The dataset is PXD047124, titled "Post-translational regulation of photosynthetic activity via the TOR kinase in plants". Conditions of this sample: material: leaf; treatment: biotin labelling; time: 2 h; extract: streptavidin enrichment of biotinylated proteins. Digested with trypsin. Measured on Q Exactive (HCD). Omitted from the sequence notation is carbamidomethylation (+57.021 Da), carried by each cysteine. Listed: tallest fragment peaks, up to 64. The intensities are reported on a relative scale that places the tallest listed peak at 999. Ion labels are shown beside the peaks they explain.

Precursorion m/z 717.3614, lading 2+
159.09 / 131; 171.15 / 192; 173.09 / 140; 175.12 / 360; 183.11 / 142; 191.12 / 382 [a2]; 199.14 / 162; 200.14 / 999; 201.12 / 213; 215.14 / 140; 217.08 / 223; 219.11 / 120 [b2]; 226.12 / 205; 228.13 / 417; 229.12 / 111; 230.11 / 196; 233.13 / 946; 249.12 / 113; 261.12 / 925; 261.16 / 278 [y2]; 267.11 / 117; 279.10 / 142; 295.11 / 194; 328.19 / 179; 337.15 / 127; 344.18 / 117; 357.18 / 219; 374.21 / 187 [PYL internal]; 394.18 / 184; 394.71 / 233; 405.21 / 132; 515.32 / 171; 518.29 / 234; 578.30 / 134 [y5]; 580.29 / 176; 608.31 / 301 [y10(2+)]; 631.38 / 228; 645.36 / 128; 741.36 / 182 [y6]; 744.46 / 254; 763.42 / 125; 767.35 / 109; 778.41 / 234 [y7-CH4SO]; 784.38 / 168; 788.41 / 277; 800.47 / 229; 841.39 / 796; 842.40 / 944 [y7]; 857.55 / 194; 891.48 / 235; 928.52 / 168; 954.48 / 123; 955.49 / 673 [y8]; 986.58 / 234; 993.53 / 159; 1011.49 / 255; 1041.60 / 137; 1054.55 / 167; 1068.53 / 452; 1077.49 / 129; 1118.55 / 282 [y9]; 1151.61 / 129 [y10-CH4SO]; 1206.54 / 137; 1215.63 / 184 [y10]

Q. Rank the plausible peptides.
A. AFPYLTYM(+15.99)AVNK
Chance of being right: 99%